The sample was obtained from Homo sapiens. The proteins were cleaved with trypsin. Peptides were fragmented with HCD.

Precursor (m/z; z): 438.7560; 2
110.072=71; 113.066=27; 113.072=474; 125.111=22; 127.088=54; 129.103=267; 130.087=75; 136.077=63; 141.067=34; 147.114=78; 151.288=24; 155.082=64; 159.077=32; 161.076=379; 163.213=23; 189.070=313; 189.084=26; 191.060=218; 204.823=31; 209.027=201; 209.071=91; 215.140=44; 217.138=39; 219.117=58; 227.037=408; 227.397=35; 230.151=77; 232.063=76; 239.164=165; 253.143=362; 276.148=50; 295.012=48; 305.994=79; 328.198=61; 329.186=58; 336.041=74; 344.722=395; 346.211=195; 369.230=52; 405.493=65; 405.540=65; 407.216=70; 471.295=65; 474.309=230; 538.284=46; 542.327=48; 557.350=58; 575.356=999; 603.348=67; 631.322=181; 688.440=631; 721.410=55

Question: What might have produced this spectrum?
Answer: {"GMITKQAK": "secure"}

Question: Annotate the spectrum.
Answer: 129.103 y1-H2O; 130.087 y1-NH3; 147.114 y1; 161.076 a2; 189.070 b2; 215.140 int. IT; 230.151 int. TK; 328.198 y3-H2O; 329.186 y3-NH3; 344.722 y6++; 346.211 y3; 471.295 int. ITKQ; 474.309 y4; 557.350 y5-H2O; 575.356 y5; 688.440 y6

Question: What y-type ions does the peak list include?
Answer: y1, y3, y4, y5 and y6.

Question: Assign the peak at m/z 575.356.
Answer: m/z 575.356 is due to y5, that is, the last 5 residues (TKQAK), charge 1+.